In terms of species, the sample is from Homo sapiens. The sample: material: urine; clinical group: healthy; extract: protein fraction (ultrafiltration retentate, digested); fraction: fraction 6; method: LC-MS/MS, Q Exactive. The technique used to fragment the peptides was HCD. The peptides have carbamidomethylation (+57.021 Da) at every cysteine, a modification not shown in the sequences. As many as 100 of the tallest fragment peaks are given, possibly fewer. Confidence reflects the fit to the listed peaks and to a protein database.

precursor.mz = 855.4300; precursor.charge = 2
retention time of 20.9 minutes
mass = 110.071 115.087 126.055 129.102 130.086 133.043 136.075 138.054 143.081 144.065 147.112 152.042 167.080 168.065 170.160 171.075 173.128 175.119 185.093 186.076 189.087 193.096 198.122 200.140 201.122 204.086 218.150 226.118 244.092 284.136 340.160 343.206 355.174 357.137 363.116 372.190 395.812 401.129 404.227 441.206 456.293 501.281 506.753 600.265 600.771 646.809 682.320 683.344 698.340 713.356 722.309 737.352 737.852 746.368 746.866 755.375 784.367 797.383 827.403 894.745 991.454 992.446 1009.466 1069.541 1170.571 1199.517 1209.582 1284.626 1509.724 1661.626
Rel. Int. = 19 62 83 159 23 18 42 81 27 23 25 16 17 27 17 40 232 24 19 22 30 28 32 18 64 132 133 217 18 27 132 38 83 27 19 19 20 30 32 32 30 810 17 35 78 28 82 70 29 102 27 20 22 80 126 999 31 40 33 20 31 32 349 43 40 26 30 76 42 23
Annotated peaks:
y1-H2O: 129.10
y1-NH3: 130.09
y1: 147.11
a2: 173.13
internal PQ-CO: 198.12
y2-H2O: 200.14
b2: 201.12
y2: 218.15
internal PQ: 226.12
internal PW: 284.14
internal PQN: 340.16
internal PWA: 355.17
y3: 404.23
internal PQNT: 441.21
y4: 501.28
b7: 698.34
y6: 713.36
b8-H2O: 737.35
b14-H2O++: 737.85
y14-H2O++: 746.37
b14++: 746.87
b8: 755.38
y7: 827.40
y10: 1069.54
y11: 1170.57
b12: 1209.58
y12: 1284.63
y14: 1509.72
Putative peptide: TVPQNTGGKNPDPWAK
P(correct): 90%
Modifications: none
Calculated mass: 1708.8533 Da
Mass error: -4.6 ppm
Cleavages seen: 12 of 15
Source protein: Serotransferrin (TF, P02787)
Taxon: Homo sapiens
Precursor neutral mass: 1708.845 Da
Residues whose order the peaks leave open: T1-V2, P3-Q4, P11-D12